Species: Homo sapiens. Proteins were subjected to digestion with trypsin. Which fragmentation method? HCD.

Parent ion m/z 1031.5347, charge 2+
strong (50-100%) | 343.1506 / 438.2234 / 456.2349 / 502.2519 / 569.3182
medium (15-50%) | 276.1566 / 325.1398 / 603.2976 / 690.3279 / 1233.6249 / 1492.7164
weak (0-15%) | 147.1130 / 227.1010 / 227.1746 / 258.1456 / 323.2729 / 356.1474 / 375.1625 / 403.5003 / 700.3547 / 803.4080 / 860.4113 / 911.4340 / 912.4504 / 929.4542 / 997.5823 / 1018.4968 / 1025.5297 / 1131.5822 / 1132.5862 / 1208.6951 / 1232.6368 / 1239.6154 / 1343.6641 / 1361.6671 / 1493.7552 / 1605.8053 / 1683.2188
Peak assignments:
147.11 → y1 +K
276.16 → y2 +E
502.25 → y4 +PE
603.30 → y5 +T
690.33 → y6 +S
803.41 → y7 +L
1018.50 → y9 +NT
1131.58 → y10 +L
1232.64 → y11 +T
1361.67 → y12 +Q(+0.98)
1492.72 → y13 +M
1605.81 → y14 +L
258.15 → y2-H2O
1343.66 → y12-H2O
356.15 → internal PEE
Proposed sequence: EITLLMQ(+0.98)TLNTLSTPEEK 0.85; else EITLLMQTLN(+0.98)TLSTPEEK 0.10
Too few site-determining ions to place the modification firmly.
Calculated monoisotopic mass: 2061.0551 Da; Precursor mass error: -0.1 ppm; From protein: Alpha-taxilin (TXLNA, P40222); Position in protein: 171-188; Protein's organism: Homo sapiens; Neutral mass: 2061.055 Da; Order not shown by the fragments: E1-L4, N10-T11, P15-E16